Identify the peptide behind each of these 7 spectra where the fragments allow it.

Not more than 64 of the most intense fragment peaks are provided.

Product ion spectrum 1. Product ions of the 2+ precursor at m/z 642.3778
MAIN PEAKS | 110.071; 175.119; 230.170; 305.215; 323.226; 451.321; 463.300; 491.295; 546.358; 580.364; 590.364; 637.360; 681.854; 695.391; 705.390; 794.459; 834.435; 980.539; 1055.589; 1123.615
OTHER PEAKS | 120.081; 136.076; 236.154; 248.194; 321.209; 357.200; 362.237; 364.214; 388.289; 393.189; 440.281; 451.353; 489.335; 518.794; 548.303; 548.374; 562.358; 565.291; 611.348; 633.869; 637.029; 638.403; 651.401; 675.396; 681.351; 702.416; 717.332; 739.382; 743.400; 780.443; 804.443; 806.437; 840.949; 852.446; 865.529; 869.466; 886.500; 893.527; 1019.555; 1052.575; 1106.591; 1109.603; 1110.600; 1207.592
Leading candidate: no reliable match
Precursor neutral mass: 1282.741 Da

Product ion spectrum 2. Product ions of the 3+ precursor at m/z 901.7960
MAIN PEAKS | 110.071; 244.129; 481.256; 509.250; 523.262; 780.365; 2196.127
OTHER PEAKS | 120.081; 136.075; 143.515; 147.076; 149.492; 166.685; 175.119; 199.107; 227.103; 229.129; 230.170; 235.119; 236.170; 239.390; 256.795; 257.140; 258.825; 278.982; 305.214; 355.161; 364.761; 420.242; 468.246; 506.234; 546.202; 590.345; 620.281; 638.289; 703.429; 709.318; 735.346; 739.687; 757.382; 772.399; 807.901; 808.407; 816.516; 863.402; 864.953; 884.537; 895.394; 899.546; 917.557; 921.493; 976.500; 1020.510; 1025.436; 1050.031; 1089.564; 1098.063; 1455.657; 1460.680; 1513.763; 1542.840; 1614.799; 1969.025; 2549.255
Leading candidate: unassigned
Precursor neutral mass: 2702.366 Da

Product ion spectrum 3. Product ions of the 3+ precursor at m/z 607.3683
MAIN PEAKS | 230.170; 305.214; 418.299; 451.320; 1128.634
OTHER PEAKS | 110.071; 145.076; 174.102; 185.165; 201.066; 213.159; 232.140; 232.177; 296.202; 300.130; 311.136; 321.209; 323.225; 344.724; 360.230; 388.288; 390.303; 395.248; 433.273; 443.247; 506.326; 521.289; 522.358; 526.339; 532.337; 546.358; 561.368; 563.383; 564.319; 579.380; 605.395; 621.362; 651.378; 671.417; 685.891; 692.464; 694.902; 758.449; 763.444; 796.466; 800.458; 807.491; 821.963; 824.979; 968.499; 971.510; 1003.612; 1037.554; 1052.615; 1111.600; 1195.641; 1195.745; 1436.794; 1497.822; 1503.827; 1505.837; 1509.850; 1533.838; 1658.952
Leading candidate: (+304.21)-QVREPVDLQK(+304.21)
Assignment confidence: confident
Intensity explained: 36%
Cleavages seen: 8 of 9
Precursor neutral mass: 1819.083 Da
What each peak is:
intact tag: 305.21
b3 2+: 344.72
b1: 433.27
y1: 451.32
b2: 532.34
y2-H2O: 561.37
y2: 579.38
b8 2+: 621.36
b3-NH3: 671.42
y3: 692.46
b4-NH3: 800.46
y4: 807.49
y6: 1003.61
b7-NH3: 1111.60
b7: 1128.63

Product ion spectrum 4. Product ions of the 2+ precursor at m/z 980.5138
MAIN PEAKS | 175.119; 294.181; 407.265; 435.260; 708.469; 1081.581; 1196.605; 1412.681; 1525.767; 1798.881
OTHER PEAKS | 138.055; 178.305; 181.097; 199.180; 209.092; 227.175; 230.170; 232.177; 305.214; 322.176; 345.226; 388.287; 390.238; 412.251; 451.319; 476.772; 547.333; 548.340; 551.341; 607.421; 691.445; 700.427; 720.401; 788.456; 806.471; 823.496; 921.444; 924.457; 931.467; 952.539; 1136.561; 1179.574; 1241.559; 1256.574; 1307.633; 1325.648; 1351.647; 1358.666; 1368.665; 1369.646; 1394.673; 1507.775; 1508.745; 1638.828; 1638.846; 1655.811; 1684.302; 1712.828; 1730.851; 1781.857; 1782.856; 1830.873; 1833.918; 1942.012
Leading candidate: no reliable match
Precursor neutral mass: 1959.013 Da

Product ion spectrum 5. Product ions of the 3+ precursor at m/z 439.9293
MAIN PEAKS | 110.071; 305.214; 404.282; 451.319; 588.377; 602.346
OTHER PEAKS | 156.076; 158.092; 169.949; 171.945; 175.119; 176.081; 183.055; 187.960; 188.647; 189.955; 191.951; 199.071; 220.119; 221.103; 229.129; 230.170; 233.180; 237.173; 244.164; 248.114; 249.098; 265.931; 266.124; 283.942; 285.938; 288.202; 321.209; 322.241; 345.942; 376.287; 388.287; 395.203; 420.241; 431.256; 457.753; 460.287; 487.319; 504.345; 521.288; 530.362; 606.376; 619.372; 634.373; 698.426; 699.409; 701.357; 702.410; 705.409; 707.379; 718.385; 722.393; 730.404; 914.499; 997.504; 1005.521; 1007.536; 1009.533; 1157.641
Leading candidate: unknown
Precursor neutral mass: 1316.766 Da

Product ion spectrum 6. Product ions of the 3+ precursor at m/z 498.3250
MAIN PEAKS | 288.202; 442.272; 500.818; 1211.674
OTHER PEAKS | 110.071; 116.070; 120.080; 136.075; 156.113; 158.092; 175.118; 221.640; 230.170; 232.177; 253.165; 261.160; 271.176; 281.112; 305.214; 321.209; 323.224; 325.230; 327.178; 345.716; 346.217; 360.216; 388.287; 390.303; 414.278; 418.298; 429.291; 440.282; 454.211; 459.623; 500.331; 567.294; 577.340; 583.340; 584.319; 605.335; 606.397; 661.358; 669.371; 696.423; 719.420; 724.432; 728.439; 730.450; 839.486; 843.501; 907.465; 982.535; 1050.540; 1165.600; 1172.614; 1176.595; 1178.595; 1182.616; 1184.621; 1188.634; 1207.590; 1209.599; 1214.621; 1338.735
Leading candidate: none found
Precursor neutral mass: 1491.953 Da

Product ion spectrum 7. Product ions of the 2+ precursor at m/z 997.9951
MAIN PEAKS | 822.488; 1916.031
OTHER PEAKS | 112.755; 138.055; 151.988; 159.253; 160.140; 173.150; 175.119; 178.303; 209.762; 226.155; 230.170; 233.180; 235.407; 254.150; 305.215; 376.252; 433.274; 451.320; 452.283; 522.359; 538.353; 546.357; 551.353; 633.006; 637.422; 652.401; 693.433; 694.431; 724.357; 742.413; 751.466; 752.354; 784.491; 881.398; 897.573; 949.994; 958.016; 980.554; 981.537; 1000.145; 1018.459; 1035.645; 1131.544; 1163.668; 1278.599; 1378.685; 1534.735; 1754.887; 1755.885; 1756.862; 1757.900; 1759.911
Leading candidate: not identified
Precursor neutral mass: 1993.976 Da

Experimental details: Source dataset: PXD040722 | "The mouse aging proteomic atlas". The sample was obtained from Mus musculus. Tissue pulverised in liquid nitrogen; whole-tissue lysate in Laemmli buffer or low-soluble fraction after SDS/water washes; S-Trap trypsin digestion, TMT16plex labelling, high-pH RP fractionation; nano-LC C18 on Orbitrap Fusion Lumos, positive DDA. Digestion: trypsin. Instrument used: Orbitrap Fusion Lumos.